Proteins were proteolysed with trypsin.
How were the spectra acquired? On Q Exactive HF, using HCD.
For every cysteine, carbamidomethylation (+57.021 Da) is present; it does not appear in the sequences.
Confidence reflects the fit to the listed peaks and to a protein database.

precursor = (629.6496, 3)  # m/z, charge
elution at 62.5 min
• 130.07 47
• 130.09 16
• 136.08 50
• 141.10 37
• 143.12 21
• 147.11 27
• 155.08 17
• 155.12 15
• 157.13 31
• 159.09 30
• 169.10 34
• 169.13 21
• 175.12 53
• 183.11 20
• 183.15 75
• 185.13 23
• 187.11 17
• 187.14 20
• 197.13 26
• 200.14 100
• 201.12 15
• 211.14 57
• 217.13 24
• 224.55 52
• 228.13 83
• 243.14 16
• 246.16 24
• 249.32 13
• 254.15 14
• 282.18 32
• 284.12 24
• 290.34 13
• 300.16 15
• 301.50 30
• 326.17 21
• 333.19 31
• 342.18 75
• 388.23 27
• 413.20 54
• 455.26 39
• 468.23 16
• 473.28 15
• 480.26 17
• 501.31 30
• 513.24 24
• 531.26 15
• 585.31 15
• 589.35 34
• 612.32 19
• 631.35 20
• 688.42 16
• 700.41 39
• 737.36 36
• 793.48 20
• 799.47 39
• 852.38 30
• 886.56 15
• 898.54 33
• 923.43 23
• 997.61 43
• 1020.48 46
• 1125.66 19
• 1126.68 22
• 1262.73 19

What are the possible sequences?
- NINLPLSDPADGAEFWK (prob. 99%)

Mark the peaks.
y1-NH3 = 130.09, y1 = 147.11, immonium W = 159.09, a2 = 200.14, b2 = 228.13, int DPA = 284.12, y2 = 333.19, b3 = 342.18, int PLSD = 413.20, b4 = 455.26, y3 = 480.26, y6 = 737.36, y7 = 852.38, y8 = 923.43, y9 = 1020.48
Likely interfering peptide: VSIPLIHQVVVAQLAAAR, charge 3, m/z 629.05; its peaks: y1 = 175.12, b2 = 187.11, y2 = 246.16, y4 = 388.23, y5 = 501.31, y7 = 700.41, y10 = 997.61, y12 = 1262.73